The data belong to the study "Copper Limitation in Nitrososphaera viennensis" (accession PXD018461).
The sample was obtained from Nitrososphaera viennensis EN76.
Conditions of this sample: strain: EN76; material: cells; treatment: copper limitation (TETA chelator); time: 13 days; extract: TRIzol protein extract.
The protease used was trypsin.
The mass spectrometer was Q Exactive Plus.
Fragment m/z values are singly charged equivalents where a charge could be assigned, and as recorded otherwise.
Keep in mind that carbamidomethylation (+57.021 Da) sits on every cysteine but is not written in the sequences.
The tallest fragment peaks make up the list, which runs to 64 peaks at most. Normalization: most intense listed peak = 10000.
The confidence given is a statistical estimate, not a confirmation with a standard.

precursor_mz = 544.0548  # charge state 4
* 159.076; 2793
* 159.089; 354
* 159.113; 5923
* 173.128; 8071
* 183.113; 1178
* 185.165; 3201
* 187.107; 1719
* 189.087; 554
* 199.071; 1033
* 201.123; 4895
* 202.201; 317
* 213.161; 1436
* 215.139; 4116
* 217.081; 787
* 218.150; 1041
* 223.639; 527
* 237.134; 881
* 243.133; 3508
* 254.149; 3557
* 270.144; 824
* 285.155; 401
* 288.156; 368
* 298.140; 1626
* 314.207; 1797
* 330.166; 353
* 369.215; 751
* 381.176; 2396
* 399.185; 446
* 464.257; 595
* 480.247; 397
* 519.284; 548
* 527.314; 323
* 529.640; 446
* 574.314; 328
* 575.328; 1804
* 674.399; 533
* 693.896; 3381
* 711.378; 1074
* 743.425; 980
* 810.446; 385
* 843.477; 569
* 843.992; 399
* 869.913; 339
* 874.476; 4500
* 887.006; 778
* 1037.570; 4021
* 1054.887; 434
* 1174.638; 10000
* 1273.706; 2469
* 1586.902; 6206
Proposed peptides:
  ASLESVTVIVHGK[+42.0106]VHENLAK | 0.85
  something unlisted | 0.15
Modified residues: acetylation on K13 | Molecular formula: C96H161N27O30 | Error: -0.1 ppm | Bond coverage: 13 of 19 | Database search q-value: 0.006 | From protein: Uncharacterized protein (NVIE_014250, A0A060HK41) | Residues: 247-266 | Organism: Nitrososphaera viennensis | Measured neutral mass: 2172.190 Da
Matched peaks:
b2	159.076
internal-SV-CO	159.113
internal-VI-CO	185.165
internal-SV	187.107
internal-ES-CO	189.087
internal-ES-H2O	199.071
y2-NH3	201.123
internal-VI	213.161
internal-LE-CO	215.139
internal-ES	217.081
y2	218.150
internal-VH	237.134
internal-LE	243.133
b3-H2O	254.149
internal-SVT-H2O	270.144
internal-SVT	288.156
y3-NH3	314.207
internal-SLE	330.166
y9^2+	519.284
y14^3+	529.640
y5	574.314
y12^2+	693.896
y6	711.378
y13^2+	743.425
y7	810.446
y15^2+	843.477
y16^2+	887.006
y9	1037.570
y10	1174.638
y11	1273.706
y14	1586.902